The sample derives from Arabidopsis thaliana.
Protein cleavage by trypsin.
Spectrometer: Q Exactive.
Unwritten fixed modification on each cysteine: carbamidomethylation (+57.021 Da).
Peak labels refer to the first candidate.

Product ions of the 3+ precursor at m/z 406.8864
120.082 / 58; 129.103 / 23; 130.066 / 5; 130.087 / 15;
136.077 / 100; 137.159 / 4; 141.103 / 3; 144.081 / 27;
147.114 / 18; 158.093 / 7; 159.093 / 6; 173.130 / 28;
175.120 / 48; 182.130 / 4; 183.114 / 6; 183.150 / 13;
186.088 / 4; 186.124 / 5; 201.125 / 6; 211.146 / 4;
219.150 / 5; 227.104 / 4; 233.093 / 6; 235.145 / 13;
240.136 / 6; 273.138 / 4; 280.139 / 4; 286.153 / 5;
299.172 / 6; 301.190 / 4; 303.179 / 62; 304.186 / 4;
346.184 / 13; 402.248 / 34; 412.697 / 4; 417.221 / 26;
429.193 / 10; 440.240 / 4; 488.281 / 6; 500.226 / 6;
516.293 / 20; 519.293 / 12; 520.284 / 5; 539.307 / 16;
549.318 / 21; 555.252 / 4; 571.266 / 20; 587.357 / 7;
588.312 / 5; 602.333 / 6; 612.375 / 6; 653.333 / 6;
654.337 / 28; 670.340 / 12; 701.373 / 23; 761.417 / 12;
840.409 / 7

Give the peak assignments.
imm(Y) (136.08) | y3 (303.18) | imm(F) (120.08) | y1 (175.12) | y4 (402.25) | y5 (549.32) | b5 (571.27) | b6 (670.34) | b3 (429.19) | y1-NH3 (158.09) | b4 (500.23) | y3-NH3 (286.15)

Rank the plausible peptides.
YQHAAVFVGAR
Chance of being right: 99%

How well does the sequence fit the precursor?
The error is +5.6 ppm, given a calculated m/z of 406.8841.